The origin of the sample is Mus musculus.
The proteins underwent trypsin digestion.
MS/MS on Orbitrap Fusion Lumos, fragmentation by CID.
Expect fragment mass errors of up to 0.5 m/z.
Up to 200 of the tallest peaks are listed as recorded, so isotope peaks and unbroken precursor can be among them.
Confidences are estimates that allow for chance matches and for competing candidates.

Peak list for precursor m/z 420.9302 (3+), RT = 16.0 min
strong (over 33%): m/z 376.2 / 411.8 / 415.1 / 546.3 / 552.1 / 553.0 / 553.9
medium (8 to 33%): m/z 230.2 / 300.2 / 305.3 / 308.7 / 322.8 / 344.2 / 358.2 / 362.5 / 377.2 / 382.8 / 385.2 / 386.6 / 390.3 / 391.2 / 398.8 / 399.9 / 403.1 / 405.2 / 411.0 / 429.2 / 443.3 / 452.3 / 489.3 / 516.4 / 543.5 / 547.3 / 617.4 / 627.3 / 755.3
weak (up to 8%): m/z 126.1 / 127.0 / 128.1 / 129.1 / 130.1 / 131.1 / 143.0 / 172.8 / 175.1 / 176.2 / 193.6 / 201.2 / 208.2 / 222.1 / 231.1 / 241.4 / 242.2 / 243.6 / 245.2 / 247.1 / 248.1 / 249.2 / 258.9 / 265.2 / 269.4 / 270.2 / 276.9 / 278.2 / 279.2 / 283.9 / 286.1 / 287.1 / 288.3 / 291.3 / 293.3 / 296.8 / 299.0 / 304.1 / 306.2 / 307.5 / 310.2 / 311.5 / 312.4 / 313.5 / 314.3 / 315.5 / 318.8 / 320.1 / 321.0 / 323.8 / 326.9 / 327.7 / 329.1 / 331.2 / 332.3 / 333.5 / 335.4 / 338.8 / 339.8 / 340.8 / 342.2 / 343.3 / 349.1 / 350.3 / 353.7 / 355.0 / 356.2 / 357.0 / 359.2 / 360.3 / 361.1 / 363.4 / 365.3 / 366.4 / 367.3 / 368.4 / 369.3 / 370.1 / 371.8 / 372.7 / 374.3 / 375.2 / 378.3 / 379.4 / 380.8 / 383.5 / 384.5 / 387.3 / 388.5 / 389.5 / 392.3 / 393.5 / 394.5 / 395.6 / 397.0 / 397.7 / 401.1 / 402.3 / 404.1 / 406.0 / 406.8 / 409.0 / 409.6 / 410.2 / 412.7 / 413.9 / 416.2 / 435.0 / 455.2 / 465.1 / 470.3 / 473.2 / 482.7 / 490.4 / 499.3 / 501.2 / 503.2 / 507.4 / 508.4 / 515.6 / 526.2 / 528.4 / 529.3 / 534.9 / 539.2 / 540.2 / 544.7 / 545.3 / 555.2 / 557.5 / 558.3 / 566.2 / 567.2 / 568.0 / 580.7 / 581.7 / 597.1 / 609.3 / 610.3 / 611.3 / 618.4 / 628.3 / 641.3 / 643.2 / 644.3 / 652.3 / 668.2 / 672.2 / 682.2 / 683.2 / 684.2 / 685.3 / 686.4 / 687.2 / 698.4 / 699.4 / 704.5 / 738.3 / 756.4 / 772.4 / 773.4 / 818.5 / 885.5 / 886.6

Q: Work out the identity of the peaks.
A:
376.2 → y1
546.3 → y3
415.1 → parent-H2O+++
443.3 → b2 or b7++
489.3 → y2
386.6 → b6++
322.8 → b4++
627.3 → b4-NH3
617.4 → y4
377.2 → y1 M+1
429.2 → y7-H2O++
547.3 → y3 M+1
772.4 → b6
490.4 → y2 M+1
618.4 → y4 M+1
704.5 → y5
885.5 → b7
644.3 → b4
628.3 → b4-NH3 M+1
773.4 → b6 M+1
886.6 → b7 M+1

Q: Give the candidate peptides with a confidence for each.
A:
- [TMT6plex]-RGNSAGIK[TMT6plex]	0.99

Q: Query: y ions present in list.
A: y1, y2, y3, y4 and y5.

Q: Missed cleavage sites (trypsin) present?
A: 1 altogether: after R1.

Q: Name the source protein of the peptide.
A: PDZ domain-containing protein 8 (Pdzd8, B9EJ80), residues 986 to 993.

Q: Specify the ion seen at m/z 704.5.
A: That's y5 at m/z 704.5, in other words the last 5 residues (SAGIK), charge 1+.